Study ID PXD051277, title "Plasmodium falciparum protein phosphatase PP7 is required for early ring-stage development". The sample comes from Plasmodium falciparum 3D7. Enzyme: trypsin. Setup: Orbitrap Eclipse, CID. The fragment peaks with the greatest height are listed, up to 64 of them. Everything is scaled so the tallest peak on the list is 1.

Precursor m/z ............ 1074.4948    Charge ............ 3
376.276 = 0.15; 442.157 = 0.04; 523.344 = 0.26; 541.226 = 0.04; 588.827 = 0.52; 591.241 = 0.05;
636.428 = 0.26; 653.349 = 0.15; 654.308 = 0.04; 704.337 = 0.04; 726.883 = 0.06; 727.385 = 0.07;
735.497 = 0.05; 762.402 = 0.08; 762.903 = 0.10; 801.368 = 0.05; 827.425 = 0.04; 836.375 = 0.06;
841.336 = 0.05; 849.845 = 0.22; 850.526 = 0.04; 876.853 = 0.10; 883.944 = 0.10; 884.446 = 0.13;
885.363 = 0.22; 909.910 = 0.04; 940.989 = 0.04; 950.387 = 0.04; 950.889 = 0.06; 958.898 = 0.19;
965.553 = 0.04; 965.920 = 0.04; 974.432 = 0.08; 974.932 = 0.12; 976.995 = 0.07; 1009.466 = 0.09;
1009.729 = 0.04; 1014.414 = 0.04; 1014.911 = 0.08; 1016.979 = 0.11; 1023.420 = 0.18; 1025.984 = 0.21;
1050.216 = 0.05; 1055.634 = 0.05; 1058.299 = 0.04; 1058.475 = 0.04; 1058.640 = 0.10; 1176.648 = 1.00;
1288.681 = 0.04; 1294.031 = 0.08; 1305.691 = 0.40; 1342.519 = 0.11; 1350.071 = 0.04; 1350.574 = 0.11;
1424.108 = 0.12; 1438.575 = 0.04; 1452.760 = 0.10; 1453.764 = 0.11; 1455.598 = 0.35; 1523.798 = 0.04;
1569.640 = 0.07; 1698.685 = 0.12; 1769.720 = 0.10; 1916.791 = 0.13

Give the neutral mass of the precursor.
Applying (m/z − 1.00728) × 3 yields 3220.463 Da.

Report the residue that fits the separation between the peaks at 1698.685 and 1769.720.
Delta = 71.035; match: alanine (A) (residue mass 71.037).

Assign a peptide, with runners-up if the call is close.
[TMT6plex]-TNSGDNNS[Phospho]NEINEAFEPNDDVLFK[TMT6plex] (90%) / [TMT6plex]-T[Phospho]NSGDNNSNEINEAFEPNDDVLFK[TMT6plex] (5%)
Too few site-determining ions to place the modification firmly.

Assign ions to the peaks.
376.276,y1
442.157,internal PNDD
523.344,y2
541.226,internal PNDDV
588.827,y8++
636.428,y3
653.349,y9++
654.308,internal PNDDVL
704.337,b5
726.883,y10++
727.385,y10++ M+1
735.497,y4
762.402,y11++
762.903,y11++ M+1
850.526,y5
883.944,y13++
884.446,y13++ M+1
965.553,y6
1176.648,y8
1305.691,y9
1342.519,b10
1438.575,b11-NH3
1452.760,y10
1453.764,y10 M+1
1455.598,b11
1523.798,y11
1569.640,b12
1698.685,b13
1769.720,b14
1916.791,b15